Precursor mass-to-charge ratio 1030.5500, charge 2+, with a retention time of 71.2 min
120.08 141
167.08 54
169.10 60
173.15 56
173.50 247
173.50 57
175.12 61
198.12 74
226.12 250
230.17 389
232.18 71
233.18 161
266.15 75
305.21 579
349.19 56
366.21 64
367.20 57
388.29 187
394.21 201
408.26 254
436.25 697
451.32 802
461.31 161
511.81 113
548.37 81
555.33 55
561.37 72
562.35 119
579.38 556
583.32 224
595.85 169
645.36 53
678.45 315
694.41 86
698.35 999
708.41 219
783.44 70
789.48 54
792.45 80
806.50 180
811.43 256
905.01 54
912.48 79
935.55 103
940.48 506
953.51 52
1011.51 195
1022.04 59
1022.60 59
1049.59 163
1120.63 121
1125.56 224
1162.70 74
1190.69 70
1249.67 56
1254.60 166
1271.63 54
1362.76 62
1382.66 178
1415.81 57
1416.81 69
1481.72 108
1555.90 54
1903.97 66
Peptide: (tmtpro)-MFDLEANEQVQK(tmtpro) (high, 99%)
Modified residues: a TMTpro tag on the N-terminus and a TMTpro tag on K12
Matched intensity: 67%
Cleavages seen: 11 of 11
Protein: A-type potassium channel modulatory protein DPP6 (Dpp6, P46101)
Location: 567-578
Precursor neutral mass: 2059.085 Da
Fragment ions:
mz,ion
120.08,F immonium
305.21,intact tag
408.26,a1
436.25,b1
451.32,y1
555.33,a2
561.37,y2-H2O
562.35,y2-NH3
579.38,y2
583.32,b2
678.45,y3
698.35,b3
783.44,a4
789.48,y4-NH3
806.50,y4
811.43,b4
912.48,a5
935.55,y5
940.48,b5
1011.51,b6
1022.04,prec-NH3++
1049.59,y6
1120.63,y7
1125.56,b7
1249.67,y8
1254.60,b8
1362.76,y9
1382.66,b9
1481.72,b10

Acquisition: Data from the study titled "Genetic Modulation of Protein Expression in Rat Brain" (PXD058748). Organism(s): Rattus norvegicus. The digest was prepared with trypsin. Spectra were acquired by HCD fragmentation; the instrument was Orbitrap Fusion.